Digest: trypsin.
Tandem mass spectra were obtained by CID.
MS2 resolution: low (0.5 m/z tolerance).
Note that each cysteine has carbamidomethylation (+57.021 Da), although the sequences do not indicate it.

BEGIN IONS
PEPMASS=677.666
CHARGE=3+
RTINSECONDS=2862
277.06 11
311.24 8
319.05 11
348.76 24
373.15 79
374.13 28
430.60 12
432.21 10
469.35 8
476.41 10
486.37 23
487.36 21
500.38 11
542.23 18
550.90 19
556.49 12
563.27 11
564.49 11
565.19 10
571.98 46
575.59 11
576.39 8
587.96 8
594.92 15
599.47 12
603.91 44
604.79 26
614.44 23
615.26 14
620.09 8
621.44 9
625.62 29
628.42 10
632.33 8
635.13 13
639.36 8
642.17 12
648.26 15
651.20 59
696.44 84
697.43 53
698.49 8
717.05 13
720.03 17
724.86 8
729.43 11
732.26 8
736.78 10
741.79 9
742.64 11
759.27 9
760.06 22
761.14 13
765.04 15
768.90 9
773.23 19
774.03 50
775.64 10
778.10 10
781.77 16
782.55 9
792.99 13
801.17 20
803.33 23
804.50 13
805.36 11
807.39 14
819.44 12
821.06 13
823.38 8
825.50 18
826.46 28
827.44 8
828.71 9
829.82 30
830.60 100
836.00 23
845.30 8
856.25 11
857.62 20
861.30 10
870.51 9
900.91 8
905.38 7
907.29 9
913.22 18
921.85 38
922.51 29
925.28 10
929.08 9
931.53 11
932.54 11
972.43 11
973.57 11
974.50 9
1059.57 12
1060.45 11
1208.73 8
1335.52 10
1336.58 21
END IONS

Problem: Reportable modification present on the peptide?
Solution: Yes. Reportable: acetylation on the N-terminus, oxidation on M1 and oxidation on M10.

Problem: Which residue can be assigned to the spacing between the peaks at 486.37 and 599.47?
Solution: Difference 113.10, in line with leucine or isoleucine (L/I) (residue mass 113.08).

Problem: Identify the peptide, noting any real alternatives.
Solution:
#1 [Acetyl]-M[Oxidation]EIKDQGAQM[Oxidation]EPLLPTR	0.99

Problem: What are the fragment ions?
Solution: 696.44 y6; 373.15 y3; 571.98 y15 3+; 603.91 b10 2+; 921.85 y16 2+; 829.82 b14 2+; 374.13 y3 M+1; 486.37 y4; 803.33 b6; 550.90 y9 2+; 825.50 y7; 804.50 b6 M+1; 717.05 b12 2+; 599.47 y5; 1059.57 b9; 931.53 b8; 972.43 y8; 319.05 b2; 1335.52 b11; 432.21 b3; 929.08 b16 2+